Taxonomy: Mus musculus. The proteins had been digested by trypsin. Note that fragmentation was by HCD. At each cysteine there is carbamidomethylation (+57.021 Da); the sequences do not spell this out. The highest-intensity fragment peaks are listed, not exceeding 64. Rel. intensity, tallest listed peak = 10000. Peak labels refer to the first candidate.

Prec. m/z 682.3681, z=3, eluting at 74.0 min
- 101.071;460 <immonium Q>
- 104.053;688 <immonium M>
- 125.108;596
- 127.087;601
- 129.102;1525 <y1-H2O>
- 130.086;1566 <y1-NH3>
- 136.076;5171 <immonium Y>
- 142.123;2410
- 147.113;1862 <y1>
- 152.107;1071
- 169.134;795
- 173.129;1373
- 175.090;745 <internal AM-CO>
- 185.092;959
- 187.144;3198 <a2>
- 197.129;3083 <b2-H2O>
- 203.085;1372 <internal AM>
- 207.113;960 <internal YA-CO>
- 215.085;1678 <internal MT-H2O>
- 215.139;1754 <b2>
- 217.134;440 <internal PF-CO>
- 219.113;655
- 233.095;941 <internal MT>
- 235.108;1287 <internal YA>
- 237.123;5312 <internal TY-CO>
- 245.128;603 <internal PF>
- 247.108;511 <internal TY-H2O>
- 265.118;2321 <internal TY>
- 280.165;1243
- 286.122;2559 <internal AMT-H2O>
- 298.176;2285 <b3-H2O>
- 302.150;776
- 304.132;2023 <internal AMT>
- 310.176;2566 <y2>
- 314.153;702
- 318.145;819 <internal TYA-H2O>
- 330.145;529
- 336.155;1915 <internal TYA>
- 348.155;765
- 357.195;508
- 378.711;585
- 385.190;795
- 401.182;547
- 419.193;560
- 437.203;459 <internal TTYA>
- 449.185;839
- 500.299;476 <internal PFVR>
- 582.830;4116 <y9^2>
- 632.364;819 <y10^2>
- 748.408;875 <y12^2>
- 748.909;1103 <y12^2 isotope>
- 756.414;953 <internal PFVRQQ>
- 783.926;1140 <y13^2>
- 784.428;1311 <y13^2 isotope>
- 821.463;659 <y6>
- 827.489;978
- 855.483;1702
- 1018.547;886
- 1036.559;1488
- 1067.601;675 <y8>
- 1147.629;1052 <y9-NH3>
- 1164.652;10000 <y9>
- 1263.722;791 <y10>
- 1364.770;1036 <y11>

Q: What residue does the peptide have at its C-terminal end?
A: Residue: lysine (K).

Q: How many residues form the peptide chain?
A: 17 residues long.

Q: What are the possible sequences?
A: LTTYAMTVPFVRQQVYK
How sure: very high, 99%
Lower-ranked matches: nothing close